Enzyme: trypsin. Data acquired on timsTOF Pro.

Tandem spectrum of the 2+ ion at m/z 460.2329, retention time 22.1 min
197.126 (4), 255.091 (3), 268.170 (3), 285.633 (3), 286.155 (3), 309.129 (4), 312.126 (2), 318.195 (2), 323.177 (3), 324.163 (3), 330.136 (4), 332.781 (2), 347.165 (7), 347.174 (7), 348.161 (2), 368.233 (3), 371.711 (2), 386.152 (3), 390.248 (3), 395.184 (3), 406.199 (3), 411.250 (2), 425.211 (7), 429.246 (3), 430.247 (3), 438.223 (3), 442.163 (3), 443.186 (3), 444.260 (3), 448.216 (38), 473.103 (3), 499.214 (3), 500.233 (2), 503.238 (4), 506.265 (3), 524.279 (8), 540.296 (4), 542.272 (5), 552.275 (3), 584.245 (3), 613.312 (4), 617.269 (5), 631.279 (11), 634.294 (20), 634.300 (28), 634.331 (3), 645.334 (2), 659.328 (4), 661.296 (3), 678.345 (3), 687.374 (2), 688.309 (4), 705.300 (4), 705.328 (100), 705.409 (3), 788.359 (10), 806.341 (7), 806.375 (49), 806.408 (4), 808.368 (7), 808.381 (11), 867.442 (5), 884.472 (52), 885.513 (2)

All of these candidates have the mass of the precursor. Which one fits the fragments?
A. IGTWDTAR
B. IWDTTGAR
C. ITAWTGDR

Choice C, ITAWTGDR. Totals of matched b and y ions: 1 for A, 1 for B and 5 for C.

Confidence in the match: very strong
Explained peaks: y3 at 347.165; y4 at 448.216; y5 at 634.294; y6 at 705.328; y7 at 806.375; y3-NH3 at 330.136; y5-NH3 at 617.269; y6-NH3 at 688.309; y7-H2O at 788.359; y7-NH3 2+ at 395.184; b2-H2O at 197.126